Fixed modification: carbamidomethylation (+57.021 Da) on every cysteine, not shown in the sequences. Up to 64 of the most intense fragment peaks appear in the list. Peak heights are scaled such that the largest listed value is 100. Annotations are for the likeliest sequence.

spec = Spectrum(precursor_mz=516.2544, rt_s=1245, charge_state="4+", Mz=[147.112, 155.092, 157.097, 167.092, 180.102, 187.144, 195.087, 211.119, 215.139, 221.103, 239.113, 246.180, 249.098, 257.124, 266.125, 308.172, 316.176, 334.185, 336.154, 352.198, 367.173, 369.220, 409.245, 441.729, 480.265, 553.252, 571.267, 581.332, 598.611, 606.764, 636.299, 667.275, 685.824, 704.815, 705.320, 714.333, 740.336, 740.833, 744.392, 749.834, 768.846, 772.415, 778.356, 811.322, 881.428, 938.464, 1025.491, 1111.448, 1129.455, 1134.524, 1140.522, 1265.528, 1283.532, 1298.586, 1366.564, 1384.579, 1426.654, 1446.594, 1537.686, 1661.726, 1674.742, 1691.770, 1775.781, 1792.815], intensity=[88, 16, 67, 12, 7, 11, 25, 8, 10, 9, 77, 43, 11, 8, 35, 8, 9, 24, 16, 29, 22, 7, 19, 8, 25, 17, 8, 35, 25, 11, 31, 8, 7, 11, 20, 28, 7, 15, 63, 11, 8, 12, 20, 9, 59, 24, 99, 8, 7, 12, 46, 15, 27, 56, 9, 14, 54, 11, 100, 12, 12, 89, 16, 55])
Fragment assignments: 1537.686 = y15-NH3, 1025.491 = y9, 1691.770 = y16, 147.112 = y1, 239.113 = internal-TH, 157.097 = b2, 744.392 = y6, 1298.586 = y12, 1792.815 = y17, 1426.654 = y14, 1140.522 = y10, 246.180 = y2, 581.332 = y5, 266.125 = internal-HQ, 352.198 = internal-ITH, 195.087 = internal-GH, 334.185 = internal-ITH-H2O, 938.464 = y8, 367.173 = internal-THQ, 705.320 = y14-NH3 2+, 409.245 = y3, 1775.781 = y17-NH3, 336.154 = internal-YTA, 167.092 = internal-GH-CO, 1674.742 = y16-NH3, 187.144 = internal-IT-CO, 704.815 = y14-H2O 2+, 215.139 = internal-IT, 221.103 = internal-TH-H2O, 211.119 = internal-TH-CO, 257.124 = internal-QGA, 768.846 = y15-H2O 2+
Suggested sequence: GVITHQGASADSGHYTAYVK 99%
Mods: none
Molecular formula: C90H136N26O30
Calculated monoisotopic mass: 2060.9916 Da
Precursor mass error: -1.5 ppm
Matched intensity: 71%
Bonds covered: 13 of 19
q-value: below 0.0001
Protein: Ubiquitin carboxyl-terminal hydrolase (SMACR_06800, A0A8S8ZPZ3)
Location: 466-485
Species: Sordaria macrospora
Observed mass: 2060.988 Da

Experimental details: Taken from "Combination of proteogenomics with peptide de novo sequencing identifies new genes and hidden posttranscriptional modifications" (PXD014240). Derived from Sordaria macrospora. The sample: strain: R19027 (wild type); genotype: wild type; genome: PRJNA391581; material: mycelium; time: 7 days; medium: BMM liquid medium; method: trypsin digestion, pH 8. enzyme=trypsin.